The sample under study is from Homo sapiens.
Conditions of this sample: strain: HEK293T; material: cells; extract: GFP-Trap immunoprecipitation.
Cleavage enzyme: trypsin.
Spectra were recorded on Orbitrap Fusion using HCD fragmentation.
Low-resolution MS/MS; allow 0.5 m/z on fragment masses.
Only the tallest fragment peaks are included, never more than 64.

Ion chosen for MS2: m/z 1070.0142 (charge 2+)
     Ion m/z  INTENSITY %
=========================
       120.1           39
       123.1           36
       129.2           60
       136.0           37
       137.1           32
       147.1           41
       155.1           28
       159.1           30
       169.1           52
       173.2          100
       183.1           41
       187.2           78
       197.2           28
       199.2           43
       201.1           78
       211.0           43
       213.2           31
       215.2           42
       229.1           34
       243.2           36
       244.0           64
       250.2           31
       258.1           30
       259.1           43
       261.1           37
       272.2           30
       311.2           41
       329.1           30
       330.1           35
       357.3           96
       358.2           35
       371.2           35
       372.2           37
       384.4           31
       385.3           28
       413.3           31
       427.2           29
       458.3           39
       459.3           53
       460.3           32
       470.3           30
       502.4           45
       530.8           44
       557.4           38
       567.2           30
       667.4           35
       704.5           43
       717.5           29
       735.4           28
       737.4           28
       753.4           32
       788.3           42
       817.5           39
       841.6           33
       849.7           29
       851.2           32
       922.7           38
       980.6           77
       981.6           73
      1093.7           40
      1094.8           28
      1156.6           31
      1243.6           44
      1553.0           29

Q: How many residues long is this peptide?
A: Peptide length = 20 residues.

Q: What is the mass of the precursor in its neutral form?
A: Applying (m/z − 1.00728) × 2 yields 2138.014 Da.

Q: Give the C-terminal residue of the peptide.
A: The residue is arginine (R).

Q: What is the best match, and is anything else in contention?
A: DAGLTPDLLSYAAALQC[+57.0215]M[+15.9949]GR
Certainty: 99%
Close rivals: none close

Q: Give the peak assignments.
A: y5 667.4 | y7 851.2 | y8 922.7 | y10 1156.6 | y11 1243.6 | y13++ 735.4 | y15++ 841.6 | b2 187.2 | b3 244.0 | b4 357.3 | b5 458.3 | b2-H2O 169.1 | a2 159.1 | imm. Y 136.0